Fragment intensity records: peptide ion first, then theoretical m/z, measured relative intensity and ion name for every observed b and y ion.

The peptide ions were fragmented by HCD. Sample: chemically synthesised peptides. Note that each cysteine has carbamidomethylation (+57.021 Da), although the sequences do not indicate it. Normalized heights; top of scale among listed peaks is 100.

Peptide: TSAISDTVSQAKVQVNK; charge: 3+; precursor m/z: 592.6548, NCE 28
131.081 / 1 (y2++)
147.113 / 3 (y1)
189.087 / 20 (b2)
260.124 / 17 (b3)
261.156 / 9 (y2)
360.224 / 5 (y3)
373.208 / 5 (b4)
488.283 / 4 (y4)
501.291 / 6 (y9++)
550.825 / 4 (y10++)
587.351 / 4 (y5)
601.349 / 12 (y11++)
658.862 / 17 (y12++)
702.378 / 100 (y13++)
715.446 / 5 (y6)
758.920 / 43 (y14++)
786.483 / 7 (y7)
794.439 / 57 (y15++)
837.955 / 13 (y16++)
914.542 / 3 (y8)
1001.574 / 15 (y9)
1100.642 / 3 (y10)
1403.749 / 1 (y13)

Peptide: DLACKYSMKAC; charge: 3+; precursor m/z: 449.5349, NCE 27
179.048 / 26 (y1)
229.118 / 25 (b2)
250.086 / 10 (y2)
300.155 / 2 (b3)
378.181 / 9 (y3)
444.209 / 14 (y7++)
509.221 / 9 (y4)
524.225 / 33 (y8++)
559.743 / 100 (y9++)
588.281 / 1 (b5)
596.253 / 17 (y5)
616.285 / 3 (y10++)
759.316 / 22 (y6)
887.411 / 12 (y7)

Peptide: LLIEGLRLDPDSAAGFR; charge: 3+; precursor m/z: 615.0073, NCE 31
175.119 / 2 (y1)
227.175 / 25 (b2)
340.259 / 2 (b3)
379.209 / 2 (y3)
410.701 / 3 (y8++)
450.246 / 3 (y4)
521.283 / 2 (y5)
602.807 / 2 (y11++)
608.315 / 9 (y6)
659.349 / 2 (y12++)
687.860 / 30 (y13++)
723.342 / 1 (y7)
752.381 / 54 (y14++)
808.923 / 100 (y15++)
820.395 / 16 (y8)
865.465 / 16 (y16++)
1023.620 / 2 (b9)

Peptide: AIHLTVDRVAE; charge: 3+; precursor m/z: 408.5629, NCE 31
148.060 / 45 (y1)
185.128 / 4 (b2)
219.098 / 12 (y2)
268.663 / 5 (b5++)
322.187 / 60 (b3)
435.271 / 24 (b4)
453.761 / 55 (b8++)
474.267 / 26 (y4)
503.296 / 20 (b9++)
520.280 / 8 (y9++)
536.319 / 35 (b5)
538.814 / 10 (b10++)
576.822 / 2 (y10++)
589.294 / 100 (y5)
688.362 / 23 (y6)
789.410 / 9 (y7)
902.494 / 8 (y8)
906.516 / 2 (b8)

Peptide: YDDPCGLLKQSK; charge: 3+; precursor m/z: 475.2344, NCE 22
147.113 / 1 (y1)
234.145 / 1 (y2)
279.098 / 36 (b2)
362.203 / 1 (y3)
387.248 / 1 (y7++)
394.124 / 14 (b3)
467.263 / 6 (y8++)
490.298 / 2 (y4)
515.789 / 100 (y9++)
573.303 / 100 (y10++)
603.382 / 2 (y5)
630.816 / 81 (y11++)
773.488 / 2 (y7)

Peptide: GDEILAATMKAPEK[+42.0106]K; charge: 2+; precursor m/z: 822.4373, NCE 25
147.113 / 10 (y1)
302.098 / 38 (b3)
317.218 / 46 (y2)
415.182 / 42 (b4)
528.266 / 30 (b5)
543.314 / 79 (y4)
558.808 / 20 (y10++)
599.304 / 33 (b6)
614.351 / 39 (y5)
615.350 / 47 (y11++)
670.341 / 14 (b7)
671.892 / 23 (y12++)
736.413 / 32 (y13++)
742.446 / 33 (y6)
771.388 / 9 (b8)
873.486 / 34 (y7)
974.534 / 64 (y8)
1045.571 / 92 (y9)
1101.561 / 72 (b11)
1116.608 / 100 (y10)
1229.692 / 60 (y11)
1327.656 / 28 (b13)

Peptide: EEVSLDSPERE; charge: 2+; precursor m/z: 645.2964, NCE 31
259.092 / 71 (b2)
304.162 / 8 (y2)
358.161 / 11 (b3)
423.204 / 2 (y7++)
433.204 / 2 (y3)
445.193 / 4 (b4)
466.720 / 1 (y8++)
530.257 / 36 (y4)
617.289 / 81 (y5)
732.316 / 90 (y6)
845.400 / 37 (y7)
932.432 / 100 (y8)
1031.500 / 36 (y9)
1160.543 / 1 (y10)

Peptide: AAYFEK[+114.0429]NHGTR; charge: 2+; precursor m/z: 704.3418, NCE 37
143.081 / 17 (b2)
175.119 / 42 (y1)
276.167 / 23 (y2)
306.145 / 31 (b3)
333.188 / 46 (y3)
470.247 / 58 (y4)
551.773 / 40 (y8++)
584.290 / 58 (y5)
633.305 / 17 (y9++)
826.428 / 82 (y6)
938.437 / 19 (b7)
955.470 / 95 (y7)
1102.539 / 100 (y8)
1265.602 / 25 (y9)

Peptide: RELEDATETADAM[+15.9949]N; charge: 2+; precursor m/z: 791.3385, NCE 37
133.061 / 7 (y1)
280.096 / 47 (y2)
286.151 / 7 (b2)
351.133 / 9 (y3)
399.235 / 6 (b3)
408.198 / 7 (b7++)
466.160 / 3 (y4)
472.720 / 3 (b8++)
523.243 / 9 (b9++)
528.278 / 24 (b4)
616.276 / 2 (b11++)
643.305 / 98 (b5)
714.342 / 47 (b6)
815.389 / 45 (b7)
944.432 / 81 (b8)
1045.480 / 23 (b9)
1116.517 / 16 (b10)
1231.544 / 100 (b11)
1302.581 / 17 (b12)

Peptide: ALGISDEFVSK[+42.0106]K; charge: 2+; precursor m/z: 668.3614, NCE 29
147.113 / 5 (y1)
185.128 / 31 (b2)
242.150 / 51 (b3)
317.218 / 9 (y2)
355.234 / 8 (b4)
404.250 / 32 (y3)
442.266 / 2 (b5)
491.248 / 2 (y8++)
503.319 / 13 (y4)
547.790 / 2 (y9++)
576.301 / 2 (y10++)
632.843 / 4 (y11++)
650.387 / 15 (y5)
779.430 / 12 (y6)
833.404 / 1 (b8)
894.457 / 19 (y7)
981.489 / 100 (y8)
1094.573 / 7 (y9)
1151.594 / 52 (y10)